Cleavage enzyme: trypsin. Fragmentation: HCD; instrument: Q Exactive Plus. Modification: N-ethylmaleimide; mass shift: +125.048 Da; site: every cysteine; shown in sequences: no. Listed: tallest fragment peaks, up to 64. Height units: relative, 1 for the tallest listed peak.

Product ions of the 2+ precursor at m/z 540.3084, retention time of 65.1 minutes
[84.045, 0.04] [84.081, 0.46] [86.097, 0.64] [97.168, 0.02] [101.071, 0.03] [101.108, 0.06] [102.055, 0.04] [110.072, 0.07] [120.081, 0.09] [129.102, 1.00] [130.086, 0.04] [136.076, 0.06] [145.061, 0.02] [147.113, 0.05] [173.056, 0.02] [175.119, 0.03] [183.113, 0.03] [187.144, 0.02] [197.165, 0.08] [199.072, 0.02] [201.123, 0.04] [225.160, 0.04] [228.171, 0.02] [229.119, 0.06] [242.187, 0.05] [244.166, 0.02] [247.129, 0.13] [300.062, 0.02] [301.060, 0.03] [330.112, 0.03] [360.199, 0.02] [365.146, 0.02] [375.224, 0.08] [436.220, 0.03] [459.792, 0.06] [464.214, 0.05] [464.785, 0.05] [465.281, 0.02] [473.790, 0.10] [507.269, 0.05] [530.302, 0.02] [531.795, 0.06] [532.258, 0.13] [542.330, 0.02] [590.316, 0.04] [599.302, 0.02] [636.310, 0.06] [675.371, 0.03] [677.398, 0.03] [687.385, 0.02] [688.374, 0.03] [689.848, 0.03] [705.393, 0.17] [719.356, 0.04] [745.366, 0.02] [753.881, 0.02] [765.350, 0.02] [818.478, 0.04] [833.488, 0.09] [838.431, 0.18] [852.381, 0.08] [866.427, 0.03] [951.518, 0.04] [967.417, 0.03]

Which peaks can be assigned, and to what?
247.129 is y2, 375.224 is y3, 675.371 is y6, 838.431 is y7, 951.518 is y8, 242.187 is b2, 705.393 is b6, 833.488 is b7, 473.790 is b8++, 229.119 is y2-H2O, 225.160 is b2-NH3, 687.385 is b6-H2O, 464.785 is b8-H2O++, 465.281 is b8-NH3++, 101.108 is a1, 677.398 is a6, 531.795 is prec-NH3++, 365.146 is internal YSN, 464.214 is internal YSNV, 84.081 is immonium K-NH3, 86.097 is immonium L/I, 136.076 is immonium Y

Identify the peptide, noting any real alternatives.
1) KIYSNVKID, very strong, 99%

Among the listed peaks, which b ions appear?
b2, b6, b7 and b8.

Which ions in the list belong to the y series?
y2, y3, y6, y7 and y8.

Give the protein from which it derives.
Transmembrane 9 superfamily member (TM9SF3, Q9VRN1), residues 584 to 592.

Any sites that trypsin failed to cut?
Cleavage did not occur after K1 and K7; the total is 2.